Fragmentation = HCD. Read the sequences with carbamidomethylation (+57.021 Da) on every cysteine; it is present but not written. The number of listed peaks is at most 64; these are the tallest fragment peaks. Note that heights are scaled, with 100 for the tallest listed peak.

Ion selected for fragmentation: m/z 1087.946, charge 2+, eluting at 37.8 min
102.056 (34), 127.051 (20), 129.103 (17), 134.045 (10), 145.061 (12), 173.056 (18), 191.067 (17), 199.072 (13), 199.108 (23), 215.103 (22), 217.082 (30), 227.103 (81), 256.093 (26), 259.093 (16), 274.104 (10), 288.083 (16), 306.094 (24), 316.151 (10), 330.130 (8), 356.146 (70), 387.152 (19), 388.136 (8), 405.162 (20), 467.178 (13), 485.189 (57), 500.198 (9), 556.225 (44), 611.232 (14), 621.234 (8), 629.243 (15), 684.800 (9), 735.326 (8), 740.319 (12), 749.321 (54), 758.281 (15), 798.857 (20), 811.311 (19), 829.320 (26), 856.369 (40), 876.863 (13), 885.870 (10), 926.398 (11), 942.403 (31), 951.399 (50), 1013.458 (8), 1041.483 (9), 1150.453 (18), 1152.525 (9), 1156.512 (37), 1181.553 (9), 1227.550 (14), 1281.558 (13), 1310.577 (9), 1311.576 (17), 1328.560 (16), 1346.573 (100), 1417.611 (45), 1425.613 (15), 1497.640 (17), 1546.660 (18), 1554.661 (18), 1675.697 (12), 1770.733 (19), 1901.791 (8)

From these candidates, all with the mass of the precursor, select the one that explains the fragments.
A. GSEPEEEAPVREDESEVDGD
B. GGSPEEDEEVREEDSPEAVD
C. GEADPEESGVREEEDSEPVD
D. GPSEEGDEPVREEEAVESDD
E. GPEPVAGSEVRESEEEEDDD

A
b and y ions that find a matching peak: 24 for A, 1 for B, 1 for C, 3 for D and 1 for E.

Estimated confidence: high
Assigned peaks:
immonium E	102.056
b2-H2O+	127.051
y1+	134.045
b2+	145.061
y2-H2O+	173.056
y2+	191.067
internal SE-H2O	199.072
internal EP-CO	199.108
internal VD	215.103
internal SE	217.082
internal EP	227.103
b3-H2O+	256.093
internal EE	259.093
b3+	274.104
y3-H2O+	288.083
y3+	306.094
internal SEV	316.151
internal EEA	330.130
internal EPE	356.146
y4-H2O+	387.152
internal EEE	388.136
y4+	405.162
internal EPEE	485.189
b5+	500.198
internal PEEEA	556.225
b6-H2O+	611.232
y6+	621.234
b6+	629.243
b7+	758.281
b8-H2O+	811.311
b8+	829.320
b16-H2O++	876.863
b16++	885.870
b17-H2O++	926.398
y17-H2O++	942.403
y17++	951.399
y10+	1150.453
b11+	1181.553
b12+	1310.577
y12-H2O+	1328.560
y12+	1346.573
y13+	1417.611
b13+	1425.613
y14+	1546.660
b14+	1554.661
y15+	1675.697
b16+	1770.733
y17+	1901.791